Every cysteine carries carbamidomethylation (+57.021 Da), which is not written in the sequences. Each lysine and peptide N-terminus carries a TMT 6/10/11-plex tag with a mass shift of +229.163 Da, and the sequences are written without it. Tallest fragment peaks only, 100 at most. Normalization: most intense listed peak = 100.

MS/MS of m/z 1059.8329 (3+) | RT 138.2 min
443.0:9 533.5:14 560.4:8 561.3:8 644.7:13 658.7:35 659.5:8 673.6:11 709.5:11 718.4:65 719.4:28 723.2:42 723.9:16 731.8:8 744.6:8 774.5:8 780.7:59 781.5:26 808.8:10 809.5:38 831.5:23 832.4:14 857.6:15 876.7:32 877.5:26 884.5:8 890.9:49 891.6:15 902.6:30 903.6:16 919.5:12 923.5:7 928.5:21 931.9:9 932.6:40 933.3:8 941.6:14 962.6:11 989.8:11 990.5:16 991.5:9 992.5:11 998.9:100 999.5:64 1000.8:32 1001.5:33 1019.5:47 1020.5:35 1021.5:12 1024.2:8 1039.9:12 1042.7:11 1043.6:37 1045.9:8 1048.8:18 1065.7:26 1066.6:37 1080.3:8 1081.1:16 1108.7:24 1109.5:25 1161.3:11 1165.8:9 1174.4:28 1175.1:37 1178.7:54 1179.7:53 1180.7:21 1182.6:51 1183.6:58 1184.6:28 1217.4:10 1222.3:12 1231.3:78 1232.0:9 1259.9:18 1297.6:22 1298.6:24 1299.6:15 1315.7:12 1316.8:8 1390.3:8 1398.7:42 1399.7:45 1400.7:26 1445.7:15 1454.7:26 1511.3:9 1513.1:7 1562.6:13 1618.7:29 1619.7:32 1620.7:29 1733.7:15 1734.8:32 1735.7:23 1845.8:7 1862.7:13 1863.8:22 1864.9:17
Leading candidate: TTQLTQYLHEDGYTDYGMIGCTQPR [confident, 99%]
Modified residues: only the fixed ones
Elemental formula: C134[13C]4H210N35[15N]O46S2
Precursor error: +0.7 ppm
Matched intensity: 44%
Order not fixed by the main ion series: T1-Q3, G20-R25
Marked peaks: 998.9 = b15++; 718.4 = y6; 1178.7 = b8; 1182.6 = y10; 890.9 = b13++; 1019.5 = y9; 1399.7 = y12 13C; 1398.7 = y12; 723.2 = b10++; 658.7 = b9++; 1020.5 = y9 13C; 1001.5 = y9-H2O; 1000.8 = y17++; 1619.7 = y14 13C; 902.6 = b6; 1618.7 = y14; 1174.4 = b18++; 719.4 = y6 13C; 1065.7 = b7; 1108.7 = b17++; 831.5 = y7; 1297.6 = y11; 903.6 = b6 13C; 1733.7 = y15; 832.4 = y7 13C; 1862.7 = y16; 1315.7 = b9; 962.6 = y8; 673.6 = b4; 808.8 = b12++; 931.9 = y16++; 884.5 = b6-H2O; 560.4 = b3; 1080.3 = b16++; 1316.8 = b9 13C; 774.5 = b5; 1845.8 = y16-NH3

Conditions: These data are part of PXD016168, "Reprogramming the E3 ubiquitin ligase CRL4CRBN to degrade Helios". Sample organism: Homo sapiens. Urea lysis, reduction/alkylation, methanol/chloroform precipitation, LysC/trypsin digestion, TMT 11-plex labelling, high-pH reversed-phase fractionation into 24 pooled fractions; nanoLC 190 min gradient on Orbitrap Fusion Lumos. Digestion was done with trypsin. Instrument: Orbitrap Fusion Lumos; fragmentation: CID. Fragment tolerance: 0.5 m/z.